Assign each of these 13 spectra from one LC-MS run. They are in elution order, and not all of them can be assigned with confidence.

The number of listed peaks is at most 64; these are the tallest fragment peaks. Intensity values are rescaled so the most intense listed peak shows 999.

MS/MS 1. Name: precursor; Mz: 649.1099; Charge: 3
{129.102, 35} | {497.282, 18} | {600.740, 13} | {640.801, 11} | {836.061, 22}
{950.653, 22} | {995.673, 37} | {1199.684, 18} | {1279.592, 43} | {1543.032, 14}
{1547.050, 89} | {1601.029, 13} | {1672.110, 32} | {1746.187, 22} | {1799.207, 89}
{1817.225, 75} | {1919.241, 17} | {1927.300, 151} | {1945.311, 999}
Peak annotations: 995.673 (y9), 1547.050 (y14), 1746.187 (y16 +AK), 1817.225 (y17 +A), 950.653 (b9), 1543.032 (b15), 836.061 (b16²⁺ +K), 1799.207 (b17 +K), 129.102 (y1-H2O), 1945.311 (prec)
Interpretation: KAAKPKVVKPKKAAPKKK
Estimated probability: 90%
PTMs: none; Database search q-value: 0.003; Protein: Histone H1.2 (H1-2, P16403); Species: Homo sapiens; Precursor neutral mass: 1944.308 Da

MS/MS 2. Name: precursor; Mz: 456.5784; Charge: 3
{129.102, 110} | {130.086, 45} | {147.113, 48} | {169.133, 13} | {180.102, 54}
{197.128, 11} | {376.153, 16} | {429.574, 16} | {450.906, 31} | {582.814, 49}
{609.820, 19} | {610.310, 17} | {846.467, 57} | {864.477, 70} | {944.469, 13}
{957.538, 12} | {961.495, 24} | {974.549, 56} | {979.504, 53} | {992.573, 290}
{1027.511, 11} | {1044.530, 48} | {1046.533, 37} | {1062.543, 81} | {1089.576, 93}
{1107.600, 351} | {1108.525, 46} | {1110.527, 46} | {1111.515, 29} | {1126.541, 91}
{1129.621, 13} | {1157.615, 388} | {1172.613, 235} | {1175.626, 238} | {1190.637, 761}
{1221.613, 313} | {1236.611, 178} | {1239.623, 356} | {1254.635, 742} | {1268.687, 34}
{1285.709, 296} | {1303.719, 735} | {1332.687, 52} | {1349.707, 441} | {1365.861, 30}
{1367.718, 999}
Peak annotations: 147.113 (y1 +K), 992.573 (y8), 1107.600 (y9 +D), 1254.635 (y10 +M[Oxidation]), 376.153 (b3 +IM[Oxidation]D), 1221.613 (b10), 129.102 (y1-H2O), 130.086 (y1-NH3), 1190.637 (y10-CH4SO), 197.128 (b2-CH4SO), 1157.615 (b10-CH4SO), 450.906 (prec-NH3³⁺), 1367.718 (prec)
Interpretation: IM[Oxidation]DGNRRYAKK
Estimated probability: 90%
PTMs: oxidation on M2; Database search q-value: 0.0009; Protein: Dehydrodolichyl diphosphate synthase complex subunit DHDDS (DHDDS, Q86SQ9); Species: Homo sapiens; Precursor neutral mass: 1366.713 Da

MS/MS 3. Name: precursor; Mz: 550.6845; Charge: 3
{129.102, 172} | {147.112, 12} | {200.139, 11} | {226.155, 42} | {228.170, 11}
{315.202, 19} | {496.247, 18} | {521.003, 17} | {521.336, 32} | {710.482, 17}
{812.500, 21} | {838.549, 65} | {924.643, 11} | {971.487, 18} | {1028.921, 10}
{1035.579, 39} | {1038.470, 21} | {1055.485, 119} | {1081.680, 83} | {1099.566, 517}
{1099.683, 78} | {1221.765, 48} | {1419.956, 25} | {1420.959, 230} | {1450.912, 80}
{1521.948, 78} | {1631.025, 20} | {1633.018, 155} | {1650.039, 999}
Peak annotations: 315.202 (y3 +PKA), 838.549 (y8), 1221.765 (y12), 1450.912 (y14 +TK), 1521.948 (y15 +A), 200.139 (b2 +KA), 812.500 (b8), 1650.039 (prec)
Interpretation: KATKSPAKPKAVKPKA
Estimated probability: 90%
PTMs: none; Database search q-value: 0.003; Protein: Histone H1.5 (H1-5, P16401); Species: Homo sapiens; Precursor neutral mass: 1649.032 Da

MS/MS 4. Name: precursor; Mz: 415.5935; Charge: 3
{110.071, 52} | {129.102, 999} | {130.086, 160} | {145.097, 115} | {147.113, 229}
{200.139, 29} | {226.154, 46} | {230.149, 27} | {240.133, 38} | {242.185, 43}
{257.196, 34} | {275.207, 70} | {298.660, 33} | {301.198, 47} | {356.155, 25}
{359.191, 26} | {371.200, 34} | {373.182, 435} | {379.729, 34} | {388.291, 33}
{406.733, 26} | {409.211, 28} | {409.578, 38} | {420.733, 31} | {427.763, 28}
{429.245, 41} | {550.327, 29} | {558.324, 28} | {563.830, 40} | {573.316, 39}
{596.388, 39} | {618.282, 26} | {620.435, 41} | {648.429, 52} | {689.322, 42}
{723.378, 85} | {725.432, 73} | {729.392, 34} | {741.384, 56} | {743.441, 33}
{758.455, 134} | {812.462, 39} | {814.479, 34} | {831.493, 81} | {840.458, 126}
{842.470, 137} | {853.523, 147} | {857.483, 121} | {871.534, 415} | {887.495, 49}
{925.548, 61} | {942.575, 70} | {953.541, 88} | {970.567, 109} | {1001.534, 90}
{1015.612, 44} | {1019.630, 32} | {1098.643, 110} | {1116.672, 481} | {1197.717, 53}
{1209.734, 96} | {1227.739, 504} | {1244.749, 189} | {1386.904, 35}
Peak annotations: 147.113 (y1 +K), 275.207 (y2 +K), 388.291 (y3 +I), 1116.672 (y10), 230.149 (b2 +KT), 857.483 (b8), 429.245 (b8²⁺), 970.567 (b9 +I), 129.102 (y1-H2O), 130.086 (y1-NH3), 257.196 (y2-H2O), 550.327 (y10-NH3²⁺), 741.384 (b7-NH3), 371.200 (b7-NH3²⁺), 840.458 (b8-NH3), 420.733 (b8-NH3²⁺), 953.541 (b9-NH3), 942.575 (a9)
Interpretation: KTRPSSTVIKK
Estimated probability: 99%
PTMs: none; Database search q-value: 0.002; Protein: Heterochromatin protein 1-binding protein 3 (HP1BP3, Q5SSJ5); Species: Homo sapiens; Precursor neutral mass: 1243.759 Da

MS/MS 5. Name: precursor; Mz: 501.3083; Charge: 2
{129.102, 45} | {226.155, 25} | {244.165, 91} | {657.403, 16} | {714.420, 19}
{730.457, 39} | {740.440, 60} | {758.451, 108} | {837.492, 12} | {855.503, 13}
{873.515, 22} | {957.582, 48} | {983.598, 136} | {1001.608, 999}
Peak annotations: 244.165 (y2 +PK), 657.403 (b6), 758.451 (b7 +T), 855.503 (b8 +P), 129.102 (y1-H2O), 226.155 (y2-H2O), 740.440 (b7-H2O), 837.492 (b8-H2O), 730.457 (a7), 1001.608 (prec)
Interpretation: RSAKTLTPK
Estimated probability: 90%
PTMs: none; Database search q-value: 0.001; Protein: Dihydroxyacetone phosphate acyltransferase (GNPAT, O15228); Species: Homo sapiens; Precursor neutral mass: 1000.602 Da

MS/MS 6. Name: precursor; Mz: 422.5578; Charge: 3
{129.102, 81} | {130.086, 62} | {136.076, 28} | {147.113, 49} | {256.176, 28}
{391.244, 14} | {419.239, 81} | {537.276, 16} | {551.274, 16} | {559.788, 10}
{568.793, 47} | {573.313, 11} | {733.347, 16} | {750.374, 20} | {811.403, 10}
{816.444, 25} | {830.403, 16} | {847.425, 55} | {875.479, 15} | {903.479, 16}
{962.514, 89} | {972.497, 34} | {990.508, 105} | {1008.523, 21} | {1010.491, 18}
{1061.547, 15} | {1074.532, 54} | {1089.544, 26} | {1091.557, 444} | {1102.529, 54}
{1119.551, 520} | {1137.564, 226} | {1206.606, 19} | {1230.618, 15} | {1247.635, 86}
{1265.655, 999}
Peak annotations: 147.113 (y1 +K), 750.374 (y7), 847.425 (y8 +P), 1010.491 (y9 +Y), 256.176 (b2 +RV), 419.239 (b3 +Y), 573.313 (b5 +PG), 816.444 (b7 +SR), 903.479 (b8 +S), 990.508 (b9 +S), 1119.551 (b10 +E), 129.102 (y1-H2O), 130.086 (y1-NH3), 733.347 (y7-NH3), 830.403 (y8-NH3), 972.497 (b9-H2O), 1102.529 (b10-NH3), 551.274 (b10-H2O²⁺), 391.244 (a3), 875.479 (a8), 962.514 (a9), 1091.557 (a10), 1265.655 (prec), 136.076 (imm. Y)
Interpretation: RVYPGSRSSEK
Estimated probability: 99%
PTMs: none; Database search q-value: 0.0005; Protein: Mitogen-activated protein kinase-binding protein 1 (MAPKBP1, O60336); Species: Homo sapiens; Precursor neutral mass: 1264.652 Da

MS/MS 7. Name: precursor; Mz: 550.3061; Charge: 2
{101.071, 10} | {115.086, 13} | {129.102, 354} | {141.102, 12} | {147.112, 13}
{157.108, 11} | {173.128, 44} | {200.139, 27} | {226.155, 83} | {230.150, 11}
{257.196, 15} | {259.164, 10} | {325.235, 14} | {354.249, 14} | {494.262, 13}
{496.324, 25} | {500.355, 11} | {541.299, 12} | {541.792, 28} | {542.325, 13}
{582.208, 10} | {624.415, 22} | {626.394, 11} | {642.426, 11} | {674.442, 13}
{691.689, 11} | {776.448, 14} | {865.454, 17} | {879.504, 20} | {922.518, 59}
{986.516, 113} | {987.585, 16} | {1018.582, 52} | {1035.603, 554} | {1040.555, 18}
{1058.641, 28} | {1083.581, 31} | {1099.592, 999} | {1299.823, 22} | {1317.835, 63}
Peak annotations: -
Interpretation: unassigned
Precursor neutral mass: 1098.598 Da

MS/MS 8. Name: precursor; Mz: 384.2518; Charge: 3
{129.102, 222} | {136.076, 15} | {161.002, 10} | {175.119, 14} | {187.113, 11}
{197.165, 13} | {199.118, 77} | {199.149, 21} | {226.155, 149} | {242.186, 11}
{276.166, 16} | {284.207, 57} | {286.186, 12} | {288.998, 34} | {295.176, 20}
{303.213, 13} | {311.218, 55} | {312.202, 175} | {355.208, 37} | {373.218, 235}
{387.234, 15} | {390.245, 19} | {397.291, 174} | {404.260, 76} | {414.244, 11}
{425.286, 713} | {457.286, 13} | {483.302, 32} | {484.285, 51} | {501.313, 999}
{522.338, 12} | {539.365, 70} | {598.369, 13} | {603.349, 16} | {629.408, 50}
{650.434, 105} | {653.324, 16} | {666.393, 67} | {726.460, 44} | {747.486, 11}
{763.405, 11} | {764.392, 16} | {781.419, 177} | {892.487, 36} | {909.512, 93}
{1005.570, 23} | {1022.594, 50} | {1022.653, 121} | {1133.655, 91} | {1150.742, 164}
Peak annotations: -
Interpretation: no confident match
Precursor neutral mass: 1149.734 Da
Several fragments fit a peptide of similar m/z: KLKDYLRSK (3+), giving 242.186 (b2), 390.245 (y3), 666.393 (y5), 781.419 (y6), 909.512 (y7), 1022.594 (y8)

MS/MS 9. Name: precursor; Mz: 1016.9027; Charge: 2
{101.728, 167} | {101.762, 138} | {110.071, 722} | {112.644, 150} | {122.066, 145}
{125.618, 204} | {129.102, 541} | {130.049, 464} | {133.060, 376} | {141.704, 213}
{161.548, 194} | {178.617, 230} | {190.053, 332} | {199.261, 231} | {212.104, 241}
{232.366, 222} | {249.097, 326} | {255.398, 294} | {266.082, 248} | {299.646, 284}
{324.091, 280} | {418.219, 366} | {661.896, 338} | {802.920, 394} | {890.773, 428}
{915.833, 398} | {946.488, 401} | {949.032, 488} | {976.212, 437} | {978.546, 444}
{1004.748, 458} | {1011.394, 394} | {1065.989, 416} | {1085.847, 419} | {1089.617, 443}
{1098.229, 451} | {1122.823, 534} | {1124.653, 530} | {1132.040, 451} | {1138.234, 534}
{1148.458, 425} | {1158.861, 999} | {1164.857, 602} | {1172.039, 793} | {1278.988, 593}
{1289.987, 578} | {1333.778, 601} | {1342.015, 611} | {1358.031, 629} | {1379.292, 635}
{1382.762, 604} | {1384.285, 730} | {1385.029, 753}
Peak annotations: -
Interpretation: not identified
Precursor neutral mass: 2031.791 Da

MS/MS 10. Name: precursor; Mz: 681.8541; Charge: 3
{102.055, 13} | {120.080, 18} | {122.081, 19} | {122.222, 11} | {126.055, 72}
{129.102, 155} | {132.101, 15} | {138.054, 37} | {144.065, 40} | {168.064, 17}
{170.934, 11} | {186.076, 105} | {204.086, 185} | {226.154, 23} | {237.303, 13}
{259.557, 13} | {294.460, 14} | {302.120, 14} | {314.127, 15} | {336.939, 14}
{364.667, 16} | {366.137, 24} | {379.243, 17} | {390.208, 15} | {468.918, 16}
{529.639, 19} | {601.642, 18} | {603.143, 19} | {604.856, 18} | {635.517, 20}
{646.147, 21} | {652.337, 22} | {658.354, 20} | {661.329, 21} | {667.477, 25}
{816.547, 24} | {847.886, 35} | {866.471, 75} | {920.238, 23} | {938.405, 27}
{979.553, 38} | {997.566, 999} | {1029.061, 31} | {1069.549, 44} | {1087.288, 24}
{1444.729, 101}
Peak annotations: -
Interpretation: no reliable match
Precursor neutral mass: 2042.540 Da

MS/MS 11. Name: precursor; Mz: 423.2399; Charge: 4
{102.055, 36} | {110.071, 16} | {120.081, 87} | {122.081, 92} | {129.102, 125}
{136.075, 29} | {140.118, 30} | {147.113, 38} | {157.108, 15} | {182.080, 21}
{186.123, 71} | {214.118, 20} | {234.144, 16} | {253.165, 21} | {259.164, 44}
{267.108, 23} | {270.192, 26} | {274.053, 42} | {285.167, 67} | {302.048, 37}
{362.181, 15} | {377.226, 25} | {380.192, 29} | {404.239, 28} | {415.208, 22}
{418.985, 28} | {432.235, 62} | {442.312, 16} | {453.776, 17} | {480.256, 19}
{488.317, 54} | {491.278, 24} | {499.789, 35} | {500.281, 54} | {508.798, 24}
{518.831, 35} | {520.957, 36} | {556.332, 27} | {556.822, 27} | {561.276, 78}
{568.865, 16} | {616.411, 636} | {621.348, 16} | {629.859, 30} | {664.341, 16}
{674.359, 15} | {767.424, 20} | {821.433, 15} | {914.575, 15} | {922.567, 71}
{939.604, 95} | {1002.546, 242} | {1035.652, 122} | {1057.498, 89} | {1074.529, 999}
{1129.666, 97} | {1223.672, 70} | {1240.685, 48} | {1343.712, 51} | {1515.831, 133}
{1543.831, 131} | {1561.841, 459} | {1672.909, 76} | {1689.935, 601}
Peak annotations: 147.113 (y1 +K), 234.144 (y2 +S), 616.411 (y5 +LRL), 508.798 (y8²⁺ +ERD), 1129.666 (y9 +I), 377.226 (y9³⁺), 629.859 (y10²⁺ +E), 767.424 (y12²⁺ +QF), 285.167 (b2 +RQ), 432.235 (b3 +F), 561.276 (b4 +E), 674.359 (b5 +I), 480.256 (b7²⁺ +ER), 1074.529 (b8 +D), 1343.712 (b10 +LR), 1543.831 (b12 +LS), 129.102 (y1-H2O), 499.789 (y8-H2O²⁺), 500.281 (y8-NH3²⁺), 556.332 (y9-H2O²⁺), 556.822 (y9-NH3²⁺), 1240.685 (y10-H2O), 621.348 (y10-NH3²⁺), 1515.831 (y12-H2O), 415.208 (b3-NH3), 1057.498 (b8-NH3), 404.239 (a3), 418.985 (prec-NH3⁴⁺), 1689.935 (prec), 270.192 (internal LR), 102.055 (imm. E), 120.081 (imm. F)
Interpretation: RQFEIERDLRLSK
Estimated probability: 98%
PTMs: none; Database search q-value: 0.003; Protein: Craniofacial development protein 1 (CFDP1, Q9UEE9); Species: Homo sapiens; Precursor neutral mass: 1688.930 Da

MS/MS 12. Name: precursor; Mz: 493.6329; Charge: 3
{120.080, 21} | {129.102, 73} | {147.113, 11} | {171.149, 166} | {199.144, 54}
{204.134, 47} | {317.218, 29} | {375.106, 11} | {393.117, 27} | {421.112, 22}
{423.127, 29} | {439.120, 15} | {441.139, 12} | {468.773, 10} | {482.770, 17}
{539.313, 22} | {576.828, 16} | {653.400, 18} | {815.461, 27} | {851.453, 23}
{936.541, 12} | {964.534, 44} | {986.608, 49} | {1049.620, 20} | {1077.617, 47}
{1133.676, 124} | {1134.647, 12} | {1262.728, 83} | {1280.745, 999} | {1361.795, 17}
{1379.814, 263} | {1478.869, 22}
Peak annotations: 147.113 (y1 +K), 204.134 (y2 +G), 317.218 (y3 +I), 986.608 (y9), 1133.676 (y10 +F), 1280.745 (y11 +F), 1379.814 (y12 +V), 199.144 (b2 +VV), 129.102 (y1-H2O), 1262.728 (y11-H2O), 1361.795 (y12-H2O), 171.149 (a2), 120.080 (imm. F)
Interpretation: VVFFTRNGKIIGK
Estimated probability: 98%
PTMs: none; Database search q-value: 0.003; Protein: SPRY domain-containing protein 3 (SPRYD3, Q8NCJ5); Species: Homo sapiens; Precursor neutral mass: 1477.877 Da

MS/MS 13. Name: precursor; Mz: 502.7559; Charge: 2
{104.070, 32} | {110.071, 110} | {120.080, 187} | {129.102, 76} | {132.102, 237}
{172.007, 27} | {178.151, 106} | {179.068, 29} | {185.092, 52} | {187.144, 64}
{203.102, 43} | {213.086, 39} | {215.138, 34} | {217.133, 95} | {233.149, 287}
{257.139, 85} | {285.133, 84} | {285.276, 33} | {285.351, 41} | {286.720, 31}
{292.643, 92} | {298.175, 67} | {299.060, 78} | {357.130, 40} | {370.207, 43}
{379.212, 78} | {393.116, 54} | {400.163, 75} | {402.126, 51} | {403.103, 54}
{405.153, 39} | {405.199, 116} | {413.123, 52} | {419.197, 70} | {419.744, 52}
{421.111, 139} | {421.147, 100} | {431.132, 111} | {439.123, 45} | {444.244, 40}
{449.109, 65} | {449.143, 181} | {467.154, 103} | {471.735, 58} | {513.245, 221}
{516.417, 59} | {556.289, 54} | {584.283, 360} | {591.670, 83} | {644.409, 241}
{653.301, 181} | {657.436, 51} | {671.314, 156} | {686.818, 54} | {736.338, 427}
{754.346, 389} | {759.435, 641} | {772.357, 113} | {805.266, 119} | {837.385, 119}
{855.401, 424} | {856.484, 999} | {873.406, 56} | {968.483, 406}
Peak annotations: 132.102 (y1 +I), 233.149 (y2 +T), 285.133 (b2 +HF), 400.163 (b3 +D), 513.245 (b4 +L), 584.283 (b5 +A), 292.643 (b5²⁺), 671.314 (b6 +S), 772.357 (b7 +T), 873.406 (b8 +T), 215.138 (y2-H2O), 653.301 (b6-H2O), 754.346 (b7-H2O), 855.401 (b8-H2O), 257.139 (a2), 556.289 (a5), 110.071 (imm. H), 120.080 (imm. F)
Interpretation: HFDLASTTI
Estimated probability: 99%
PTMs: none; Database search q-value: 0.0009; Protein: Integrator complex subunit 13 (INTS13, Q9NVM9); Species: Homo sapiens; Precursor neutral mass: 1003.497 Da

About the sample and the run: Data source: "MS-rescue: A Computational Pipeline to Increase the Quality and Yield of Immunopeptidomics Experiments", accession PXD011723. Taxonomy: Homo sapiens. Sample details: strain: Jurkat; material: cells; health: T-cell acute lymphoblastic leukemia; treatment: lysis with Triton X-100; dose: 0.113% (w/v); detergent concentration: high relative to critical micelle concentration; extract: HLA class I immunoprecipitation (W6/32); fraction: pooled odd fractions. Note that the peptides were measured with no protease digestion. Instrument for these spectra: Orbitrap Fusion Lumos.